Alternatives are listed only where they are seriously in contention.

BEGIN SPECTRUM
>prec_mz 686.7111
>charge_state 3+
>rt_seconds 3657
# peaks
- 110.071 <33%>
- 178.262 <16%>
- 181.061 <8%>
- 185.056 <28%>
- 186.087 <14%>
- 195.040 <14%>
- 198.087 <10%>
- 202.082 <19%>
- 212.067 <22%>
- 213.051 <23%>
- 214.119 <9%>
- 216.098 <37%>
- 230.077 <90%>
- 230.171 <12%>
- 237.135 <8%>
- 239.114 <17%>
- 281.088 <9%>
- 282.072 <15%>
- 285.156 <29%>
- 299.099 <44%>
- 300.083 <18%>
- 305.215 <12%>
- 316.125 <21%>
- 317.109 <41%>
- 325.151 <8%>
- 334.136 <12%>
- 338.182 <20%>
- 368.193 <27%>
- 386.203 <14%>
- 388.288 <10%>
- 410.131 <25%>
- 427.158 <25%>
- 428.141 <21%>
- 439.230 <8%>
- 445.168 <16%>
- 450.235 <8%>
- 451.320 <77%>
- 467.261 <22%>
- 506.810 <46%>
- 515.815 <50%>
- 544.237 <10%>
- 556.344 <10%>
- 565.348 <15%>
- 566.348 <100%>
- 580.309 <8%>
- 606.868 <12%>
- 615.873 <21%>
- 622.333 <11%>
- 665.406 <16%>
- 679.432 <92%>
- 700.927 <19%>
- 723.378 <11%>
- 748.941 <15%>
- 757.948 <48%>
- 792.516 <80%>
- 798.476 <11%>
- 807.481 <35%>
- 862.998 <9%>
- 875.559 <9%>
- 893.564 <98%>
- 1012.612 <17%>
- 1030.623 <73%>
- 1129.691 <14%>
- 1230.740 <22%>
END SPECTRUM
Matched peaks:
451.320  y1+ +K[TMTpro]
566.348  y2+ +D
679.432  y3+ +L
792.516  y4+ +L
893.564  y5+ +T
1030.623  y6+ +H
515.815  y6++
1129.691  y7+ +V
565.348  y7++
1230.740  y8+ +T
615.873  y8++
665.406  y9++ +V
700.927  y10++ +A
757.948  y11++ +N
807.481  y12++ +V
230.077  b2+ +DN
317.109  b3+ +S
445.168  b4+ +Q
544.237  b5+ +V
875.559  y5-H2O+
1012.612  y6-H2O+
506.810  y6-H2O++
556.344  y7-H2O++
606.868  y8-H2O++
748.941  y11-H2O++
798.476  y12-H2O++
862.998  y13-NH3++
212.067  b2-H2O+
213.051  b2-NH3+
299.099  b3-H2O+
300.083  b3-NH3+
427.158  b4-H2O+
428.141  b4-NH3+
202.082  a2+
186.087  int(NA)
198.087  int(SQ-H2O)
214.119  int(VN)
216.098  int(SQ)
237.135  int(VH)
239.114  int(HT)
285.156  int(VNA)
338.182  int(TVH)
386.203  int(NAVT)
439.230  int(TVHT)
110.071  imm H
305.215  cleaved tag
Rank 1: DNSQVNAVTVHTLLDK[TMTpro] (near certain, 99%)
Chemical formula: C82[13C]7H149N23[15N]2O30; Error: +1.8 ppm; Matched intensity: 84%; Backbone bonds with an ion: 14 of 15; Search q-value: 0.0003; Precursor neutral mass: 2057.111 Da; Stretches of unproven order: D1-N2

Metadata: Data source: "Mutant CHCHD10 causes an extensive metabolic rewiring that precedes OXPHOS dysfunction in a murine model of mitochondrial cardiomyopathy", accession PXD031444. This sample is of Mus musculus origin. Sample details: material: heart. Peptides were generated by digestion with trypsin. Measured on Orbitrap Fusion Lumos (HCD).